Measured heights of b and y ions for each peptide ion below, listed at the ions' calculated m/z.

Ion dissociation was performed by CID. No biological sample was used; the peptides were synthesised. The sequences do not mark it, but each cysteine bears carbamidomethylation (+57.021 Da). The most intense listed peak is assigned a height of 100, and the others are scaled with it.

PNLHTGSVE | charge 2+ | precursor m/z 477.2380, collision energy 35
<pre>
- 148.06 <33> [y1]
- 212.10 <23> [b2]
- 247.13 <28> [y2]
- 310.66 <8> [b6(2+)]
- 325.19 <13> [b3]
- 334.16 <11> [y3]
- 354.18 <34> [b7(2+)]
- 371.69 <3> [y7(2+)]
- 391.18 <32> [y4]
- 403.71 <100> [b8(2+)]
- 428.71 <13> [y8(2+)]
- 462.25 <92> [b4]
- 492.23 <48> [y5]
- 563.29 <33> [b5]
- 620.32 <9> [b6]
- 629.29 <13> [y6]
- 707.35 <37> [b7]
- 742.37 <13> [y7]
- 806.42 <90> [b8]
- 856.42 <21> [y8]
</pre>

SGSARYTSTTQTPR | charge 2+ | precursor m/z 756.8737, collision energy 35
<pre>
- 272.17 <8> [y2]
- 373.22 <12> [y3]
- 459.23 <25> [b5]
- 501.28 <8> [y4]
- 602.33 <12> [y5]
- 605.81 <8> [y10(2+)]
- 621.29 <8> [b12(2+)]
- 622.29 <12> [b6]
- 641.33 <25> [y11(2+)]
- 684.85 <8> [y12(2+)]
- 703.37 <33> [y6]
- 713.36 <21> [y13(2+)]
- 723.34 <17> [b7]
- 790.41 <46> [y7]
- 810.37 <8> [b8]
- 891.45 <67> [y8]
- 911.42 <21> [b9]
- 1012.47 <17> [b10]
- 1054.52 <100> [y9]
- 1140.53 <29> [b11]
- 1241.58 <58> [b12]
</pre>

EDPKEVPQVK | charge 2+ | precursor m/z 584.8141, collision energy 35
<pre>
- 414.25 <2> [y7(2+)]
- 462.78 <100> [y8(2+)]
- 471.29 <7> [y4]
- 520.29 <2> [y9(2+)]
- 570.36 <4> [y5]
- 698.34 <1> [b6]
- 699.40 <10> [y6]
- 924.55 <1> [y8]
</pre>

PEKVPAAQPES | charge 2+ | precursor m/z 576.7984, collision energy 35
<pre>
- 227.10 <18> [b2]
- 235.09 <2> [y2]
- 332.15 <59> [y3]
- 355.20 <8> [b3]
- 411.23 <3> [b8(2+)]
- 454.27 <46> [b4]
- 460.20 <14> [y4]
- 524.28 <30> [b10(2+)]
- 528.27 <2> [y10(2+)]
- 531.24 <3> [y5]
- 551.32 <3> [b5]
- 602.28 <1> [y6]
- 622.36 <5> [b6]
- 693.39 <20> [b7]
- 699.33 <51> [y7]
- 798.40 <8> [y8]
- 821.45 <100> [b8]
- 926.49 <10> [y9]
- 1055.54 <2> [y10]
</pre>

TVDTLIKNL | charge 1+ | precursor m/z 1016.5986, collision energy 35
<pre>
- 316.15 <6> [b3]
- 374.24 <22> [y3]
- 417.20 <5> [b4]
- 487.32 <18> [y4]
- 530.28 <28> [b5]
- 600.41 <6> [y5]
- 643.37 <53> [b6]
- 701.46 <26> [y6]
- 771.46 <18> [b7]
- 816.48 <16> [y7]
- 885.50 <100> [b8]
- 915.55 <4> [y8]
</pre>

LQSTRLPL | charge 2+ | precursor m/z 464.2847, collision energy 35
<pre>
- 229.15 <19> [y2]
- 242.15 <38> [b2]
- 293.67 <3> [b5(2+)]
- 300.20 <5> [y5(2+)]
- 329.18 <5> [b3]
- 342.24 <17> [y3]
- 343.71 <8> [y6(2+)]
- 350.21 <2> [b6(2+)]
- 398.74 <73> [b7(2+)]
- 407.74 <63> [y7(2+)]
- 430.23 <2> [b4]
- 498.34 <3> [y4]
- 586.33 <6> [b5]
- 599.39 <8> [y5]
- 686.42 <100> [y6]
- 699.41 <24> [b6]
- 796.47 <17> [b7]
- 814.48 <5> [y7]
</pre>

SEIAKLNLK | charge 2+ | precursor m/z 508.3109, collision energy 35
<pre>
- 147.11 <3> [y1]
- 217.08 <49> [b2]
- 244.17 <2> [y4(2+)]
- 260.20 <6> [y2]
- 308.21 <3> [y5(2+)]
- 330.17 <21> [b3]
- 343.73 <4> [y6(2+)]
- 374.24 <11> [y3]
- 400.27 <100> [y7(2+)]
- 401.20 <35> [b4]
- 435.26 <2> [b8(2+)]
- 464.79 <8> [y8(2+)]
- 487.32 <40> [y4]
- 529.30 <2> [b5]
- 615.42 <41> [y5]
- 642.38 <7> [b6]
- 686.46 <88> [y6]
- 756.43 <8> [b7]
- 799.54 <49> [y7]
- 869.51 <14> [b8]
</pre>

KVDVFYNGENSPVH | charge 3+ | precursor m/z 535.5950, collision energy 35
<pre>
- 156.08 <6> [y1]
- 277.14 <8> [y5(2+)]
- 341.66 <6> [y6(2+)]
- 343.20 <6> [b3]
- 352.20 <31> [y3]
- 370.17 <14> [y7(2+)]
- 376.70 <8> [b6(2+)]
- 427.19 <19> [y8(2+)]
- 433.72 <14> [b7(2+)]
- 439.23 <36> [y4]
- 442.27 <31> [b4]
- 462.23 <22> [b8(2+)]
- 508.73 <11> [y9(2+)]
- 526.76 <44> [b9(2+)]
- 553.27 <100> [y5]
- 582.26 <17> [y10(2+)]
- 583.78 <17> [b10(2+)]
- 589.33 <50> [b5]
- 627.29 <22> [b11(2+)]
- 682.32 <14> [y6]
- 725.35 <6> [b13(2+)]
- 739.34 <28> [y7]
- 752.40 <25> [b6]
- 853.38 <6> [y8]
- 866.44 <17> [b7]
- 923.46 <6> [b8]
- 1052.50 <6> [b9]
</pre>

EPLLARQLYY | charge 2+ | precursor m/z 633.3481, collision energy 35
<pre>
- 182.08 <8> [y1]
- 227.10 <1> [b2]
- 340.19 <2> [b3]
- 345.14 <44> [y2]
- 404.74 <3> [b7(2+)]
- 407.22 <9> [y6(2+)]
- 453.27 <36> [b4]
- 458.23 <14> [y3]
- 461.28 <6> [b8(2+)]
- 463.76 <6> [y7(2+)]
- 520.30 <29> [y8(2+)]
- 524.31 <6> [b5]
- 542.81 <100> [b9(2+)]
- 568.83 <4> [y9(2+)]
- 586.29 <7> [y4]
- 680.41 <2> [b6]
- 742.39 <16> [y5]
- 808.47 <3> [b7]
- 813.43 <17> [y6]
- 921.55 <15> [b8]
- 926.51 <4> [y7]
- 1039.59 <3> [y8]
- 1084.61 <17> [b9]
</pre>

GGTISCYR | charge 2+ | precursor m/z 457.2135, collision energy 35
<pre>
- 175.12 <7> [y1]
- 216.10 <7> [b3]
- 293.13 <3> [y4(2+)]
- 329.18 <59> [b4]
- 338.18 <8> [y2]
- 349.67 <4> [y5(2+)]
- 400.19 <31> [y6(2+)]
- 416.21 <10> [b5]
- 428.70 <4> [y7(2+)]
- 498.21 <24> [y3]
- 576.24 <5> [b6]
- 585.24 <100> [y4]
- 698.33 <18> [y5]
- 739.31 <4> [b7]
</pre>

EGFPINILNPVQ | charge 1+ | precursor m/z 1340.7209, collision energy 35
<pre>
- 457.24 <15> [y4]
- 544.28 <9> [b5]
- 683.41 <12> [y6]
- 771.40 <14> [b7]
- 797.45 <20> [y7]
- 884.49 <14> [b8]
- 910.54 <2> [y8]
- 998.53 <100> [b9]
- 1007.59 <47> [y9]
- 1154.66 <19> [y10]
- 1194.65 <51> [b11]
- 1211.68 <7> [y11]
</pre>